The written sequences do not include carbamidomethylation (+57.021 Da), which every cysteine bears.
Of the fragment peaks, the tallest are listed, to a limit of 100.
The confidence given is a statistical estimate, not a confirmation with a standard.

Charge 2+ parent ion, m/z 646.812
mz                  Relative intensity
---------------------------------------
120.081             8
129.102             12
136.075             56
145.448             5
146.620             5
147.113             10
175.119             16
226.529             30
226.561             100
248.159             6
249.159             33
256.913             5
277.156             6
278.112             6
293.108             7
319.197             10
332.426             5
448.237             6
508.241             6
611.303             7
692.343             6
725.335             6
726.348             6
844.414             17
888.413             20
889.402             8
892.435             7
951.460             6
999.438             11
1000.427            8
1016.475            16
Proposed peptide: none found
Precursor neutral mass: 1291.609 Da

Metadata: Proteins recovered from the wall material of a royal tomb were analysed by metaproteomics, without prior assumptions, to identify proteins and their taxonomic origins and so reconstruct the materials used in consecration rituals. One wall sample was prepared with short or long SDS-PAGE migration, with or without cysteine-modifying reagents. Conditions of this sample: material: tomb wall material. Proteins were cut into peptides with trypsin. Setup: Orbitrap Exploris 480, HCD.